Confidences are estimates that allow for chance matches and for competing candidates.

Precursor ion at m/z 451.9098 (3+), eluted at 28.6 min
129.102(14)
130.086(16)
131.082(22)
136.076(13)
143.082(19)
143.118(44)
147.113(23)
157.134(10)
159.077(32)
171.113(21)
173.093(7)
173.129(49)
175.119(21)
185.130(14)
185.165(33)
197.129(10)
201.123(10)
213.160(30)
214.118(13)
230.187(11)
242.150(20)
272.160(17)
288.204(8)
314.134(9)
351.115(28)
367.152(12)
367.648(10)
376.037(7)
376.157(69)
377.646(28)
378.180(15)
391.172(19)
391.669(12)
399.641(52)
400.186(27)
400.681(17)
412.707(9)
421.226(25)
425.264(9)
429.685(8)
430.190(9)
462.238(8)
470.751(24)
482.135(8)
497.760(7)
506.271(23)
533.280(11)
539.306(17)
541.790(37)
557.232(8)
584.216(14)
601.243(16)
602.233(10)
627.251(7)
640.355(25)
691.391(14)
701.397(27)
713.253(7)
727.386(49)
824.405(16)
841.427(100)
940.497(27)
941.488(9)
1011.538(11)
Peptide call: TGIAAVNSTNHLR
Reliability: 99%
Modified residues: none | Monoisotopic mass: 1352.7161 Da | Protein: Fucose-specific lectin (fleA, Q2UNX8) | Position in protein: 13-25 | Observed mass: 1352.708 Da | Residues the ladder does not order: T1-G2
Ions assigned: 175.12 [y1] | 288.20 [y2] | 425.26 [y3] | 539.31 [y4] | 640.36 [y5] | 727.39 [y6] | 841.43 [y7] | 940.50 [y8] | 470.75 [y8^2] | 1011.54 [y9] | 506.27 [y9^2] | 541.79 [y10^2] | 159.08 [b2] | 272.16 [b3] | 824.41 [y7-NH3] | 412.71 [y7-NH3^2] | 462.24 [y8-NH3^2] | 497.76 [y9-NH3^2] | 533.28 [y10-NH3^2] | 131.08 [a2] | 242.15 [int(GIA)]

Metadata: The study's record names Lathyrus oleraceus and Aspergillus oryzae RIB40. Conditions of this sample: material: aqueous extract of colonized pea; time: 7 days; medium: whole yellow pea (solid-state fermentation). Enzyme used for proteolysis: trypsin. Spectra were acquired on Orbitrap Exploris 480.